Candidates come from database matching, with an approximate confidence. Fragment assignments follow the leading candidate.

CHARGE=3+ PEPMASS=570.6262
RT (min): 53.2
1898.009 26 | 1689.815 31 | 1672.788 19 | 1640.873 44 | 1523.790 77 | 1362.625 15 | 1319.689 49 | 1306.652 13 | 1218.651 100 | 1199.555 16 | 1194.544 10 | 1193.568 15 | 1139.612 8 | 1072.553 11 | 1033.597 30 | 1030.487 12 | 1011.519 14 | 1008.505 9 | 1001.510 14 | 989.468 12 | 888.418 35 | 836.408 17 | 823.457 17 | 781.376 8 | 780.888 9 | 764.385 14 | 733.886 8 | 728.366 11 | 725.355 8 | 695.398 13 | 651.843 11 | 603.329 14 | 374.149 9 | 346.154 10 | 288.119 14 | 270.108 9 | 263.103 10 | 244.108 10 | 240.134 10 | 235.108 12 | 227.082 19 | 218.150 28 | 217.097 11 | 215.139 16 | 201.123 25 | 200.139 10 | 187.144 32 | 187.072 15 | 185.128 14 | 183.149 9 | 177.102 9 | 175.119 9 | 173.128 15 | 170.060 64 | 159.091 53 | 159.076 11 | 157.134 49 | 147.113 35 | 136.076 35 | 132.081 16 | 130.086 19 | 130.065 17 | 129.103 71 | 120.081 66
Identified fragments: {"y1 +K": 147.11, "y2 +A": 218.15, "y8": 1008.51, "y10 +PL": 1218.65, "y11 +T": 1319.69, "y12²⁺ +F": 733.89, "y13 +G": 1523.79, "b2 +WG": 244.11, "y1-H2O": 129.10, "y1-NH3": 130.09, "y2-H2O": 200.14, "y2-NH3": 201.12, "y11-NH3²⁺": 651.84, "b10-NH3": 1199.56, "b11-NH3": 1362.63, "internal PLNRDE": 725.36, "F immonium": 120.08, "Y immonium": 136.08, "W immonium": 159.09}
Suggested sequence: WGFTPLNRDEYIAK - 99%
PTMs: none; Chemical formula: C80H116N20O22; Error: -0.3 ppm; Bond coverage: 7 of 13; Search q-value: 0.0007; Organism: Candida albicans; Measured neutral mass: 1708.857 Da; Residues whose order the peaks leave open: P5-L6, N7-I12

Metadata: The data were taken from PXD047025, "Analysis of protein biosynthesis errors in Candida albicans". Sampled organism(s): Candida albicans. The sample: strain: T0; genotype: wild type; material: cells; medium: YPD; time: exponential phase (OD 1.0-1.5). Cleavage enzyme: trypsin. The spectra were recorded on Q Exactive.